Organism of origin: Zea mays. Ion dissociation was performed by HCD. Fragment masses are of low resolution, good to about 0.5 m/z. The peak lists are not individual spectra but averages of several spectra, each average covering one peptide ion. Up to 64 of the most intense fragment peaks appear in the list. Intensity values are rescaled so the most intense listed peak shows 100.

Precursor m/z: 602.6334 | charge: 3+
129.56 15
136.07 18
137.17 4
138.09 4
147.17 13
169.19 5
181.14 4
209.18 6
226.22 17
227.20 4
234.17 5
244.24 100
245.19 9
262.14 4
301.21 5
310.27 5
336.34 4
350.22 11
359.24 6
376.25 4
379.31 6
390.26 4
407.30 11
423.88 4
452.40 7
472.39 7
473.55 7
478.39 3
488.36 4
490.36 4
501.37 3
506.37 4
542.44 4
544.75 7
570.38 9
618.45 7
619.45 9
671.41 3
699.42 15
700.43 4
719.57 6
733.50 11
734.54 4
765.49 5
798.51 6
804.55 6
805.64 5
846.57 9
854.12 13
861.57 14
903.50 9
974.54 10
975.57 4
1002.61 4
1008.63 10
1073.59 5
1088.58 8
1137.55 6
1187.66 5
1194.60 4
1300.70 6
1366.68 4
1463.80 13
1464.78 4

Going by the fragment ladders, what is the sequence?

Precursor m/z 602.6334 at 3+ works out to 1804.878 Da neutral mass.

y-ion series, C-terminus onward, starting at 19.018 (water plus a proton):
y1 147.17: +128.15 = K/Q
y2 244.24: +97.07 = P
y3 359.24: +115.00 = D
y4 472.39: +113.15 = L/I
y5 619.45: +147.06 = F
y6 733.50: +114.05 = N
y7 804.55: +71.05 = A
y8 861.57: +57.02 = G
y9 1008.63: +147.06 = F
y10 1137.55: +128.92 = E
y11 1300.70: +163.15 = Y
Delta mass, final y ion to intact peptide (MH+): 505.19 = unidentified residues

Beginning at a proton (1.007), read the b ions from the N-terminus:
b 506.37: +505.36 = unidentified residues
b 798.51: +292.14 = possibly E + Y
b 1002.61: +204.10 = possibly C + T, or F + G, or G + M(+15.99)
b 1073.59: +70.98 = A
b 1187.66: +114.07 = N

Combined: [gap 505.36]YEFGANFLDP(K/Q). These steps give only the mass of each gap. I and L are not distinguished.

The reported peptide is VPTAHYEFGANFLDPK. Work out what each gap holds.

505.36: VPTAH, 505.265 by calculation
Total: 1804.878 Da calculated, 1804.878 Da from the precursor.

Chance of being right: 99%
Matched peaks: [(136.07, "imm Y"), (147.17, "y1"), (169.19, "a2"), (226.22, "y2-H2O"), (244.24, "y2"), (310.27, "y5(2+)"), (359.24, "y3"), (472.39, "y4"), (478.39, "a5"), (488.36, "b5-H2O"), (506.37, "b5"), (619.45, "y5"), (719.57, "y12(2+)"), (733.50, "y6"), (734.54, "y6 M+1"), (798.51, "b7"), (804.55, "y7"), (854.12, "y15(2+)"), (861.57, "y8"), (974.54, "a9"), (1002.61, "b9"), (1008.63, "y9"), (1073.59, "b10"), (1137.55, "y10"), (1187.66, "b11"), (1300.70, "y11")]